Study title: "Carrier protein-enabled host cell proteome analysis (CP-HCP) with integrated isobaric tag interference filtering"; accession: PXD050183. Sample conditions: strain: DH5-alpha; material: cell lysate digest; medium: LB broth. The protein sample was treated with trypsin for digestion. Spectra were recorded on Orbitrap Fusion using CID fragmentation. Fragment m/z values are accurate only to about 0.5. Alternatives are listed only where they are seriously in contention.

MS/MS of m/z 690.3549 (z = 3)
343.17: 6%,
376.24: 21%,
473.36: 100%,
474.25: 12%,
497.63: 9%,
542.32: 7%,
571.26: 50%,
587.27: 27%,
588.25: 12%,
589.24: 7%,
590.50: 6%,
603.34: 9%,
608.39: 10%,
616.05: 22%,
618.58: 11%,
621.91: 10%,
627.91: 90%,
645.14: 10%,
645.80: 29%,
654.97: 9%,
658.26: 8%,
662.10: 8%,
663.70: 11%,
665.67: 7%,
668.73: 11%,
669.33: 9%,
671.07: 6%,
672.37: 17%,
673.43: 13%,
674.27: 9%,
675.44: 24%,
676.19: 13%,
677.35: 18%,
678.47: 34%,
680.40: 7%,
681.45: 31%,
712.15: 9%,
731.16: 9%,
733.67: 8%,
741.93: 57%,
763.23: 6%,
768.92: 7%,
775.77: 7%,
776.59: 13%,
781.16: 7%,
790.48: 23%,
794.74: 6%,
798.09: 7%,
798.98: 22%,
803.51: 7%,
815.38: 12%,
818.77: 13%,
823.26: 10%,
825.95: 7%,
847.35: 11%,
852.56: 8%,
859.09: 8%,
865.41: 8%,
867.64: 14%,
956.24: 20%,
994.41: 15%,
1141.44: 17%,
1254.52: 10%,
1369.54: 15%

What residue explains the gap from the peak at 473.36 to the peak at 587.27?
The residue matching the gap of 113.91 is asparagine (N), residue mass 114.04.

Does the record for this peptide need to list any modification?
Yes, it is modified: a TMT 6/10/11-plex tag on the N-terminus, carbamidomethylation on C4 and a TMT 6/10/11-plex tag on K13.

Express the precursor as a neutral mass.
In daltons, 2068.043, from (m/z − 1.00728) × 3.

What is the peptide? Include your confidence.
#1 (tmt)-DMTC(cam)QEFIDLNPK(tmt) 99%

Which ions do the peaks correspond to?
[(473.36, "y2"), (627.91, "b8++"), (741.93, "b10++"), (571.26, "b7++"), (587.27, "y3"), (798.98, "b11++"), (376.24, "y1"), (1141.44, "b7"), (994.41, "b6"), (1369.54, "b9"), (474.25, "y2 13C"), (815.38, "y5"), (588.25, "y3 13C"), (847.35, "b5-H2O or b12++"), (1254.52, "b8"), (497.63, "b6++"), (603.34, "y8++"), (865.41, "b5")]

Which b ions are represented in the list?
b5, b6, b7, b8, b9, b10 and b11.

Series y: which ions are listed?
y1, y2, y3, y5 and y8.

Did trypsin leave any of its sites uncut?
No missed sites.